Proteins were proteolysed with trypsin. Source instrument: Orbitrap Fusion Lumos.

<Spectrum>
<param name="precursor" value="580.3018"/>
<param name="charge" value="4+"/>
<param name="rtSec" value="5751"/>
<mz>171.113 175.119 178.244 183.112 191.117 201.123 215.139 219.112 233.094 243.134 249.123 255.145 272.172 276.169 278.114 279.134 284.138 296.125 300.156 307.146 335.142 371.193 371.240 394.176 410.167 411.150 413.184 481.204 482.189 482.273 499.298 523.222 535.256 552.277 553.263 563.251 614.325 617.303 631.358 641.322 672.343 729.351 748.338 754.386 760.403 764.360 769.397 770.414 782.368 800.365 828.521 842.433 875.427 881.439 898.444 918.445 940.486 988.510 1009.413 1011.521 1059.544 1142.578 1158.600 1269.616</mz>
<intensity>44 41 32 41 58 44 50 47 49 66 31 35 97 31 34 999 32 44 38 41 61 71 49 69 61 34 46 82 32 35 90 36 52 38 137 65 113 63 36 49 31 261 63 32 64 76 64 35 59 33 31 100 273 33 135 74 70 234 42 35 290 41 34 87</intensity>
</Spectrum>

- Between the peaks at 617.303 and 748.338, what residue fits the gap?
  The two peaks differ by 131.035; this matches methionine (M), residue mass 131.040.

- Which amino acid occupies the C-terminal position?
  The residue is lysine (K).

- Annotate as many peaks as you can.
  y5: 631.36
y6: 760.40
y7: 875.43
y8: 988.51
y9: 1059.54
y10: 1158.60
b2: 278.11
b5: 617.30
b6: 748.34
b8: 918.45
y5-NH3: 614.33
y15-H2O(2+): 842.43
b5-H2O(2+): 300.16
b10-H2O: 1142.58

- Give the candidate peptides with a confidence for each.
  YNNKPMLGLEVALDESHFLK, probability 99%

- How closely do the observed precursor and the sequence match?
  Calculated m/z 580.3017 implies an error of +0.2 ppm.

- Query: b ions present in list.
  b2, b5, b6 and b8.

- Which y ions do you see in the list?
  y5, y6, y7, y8, y9 and y10.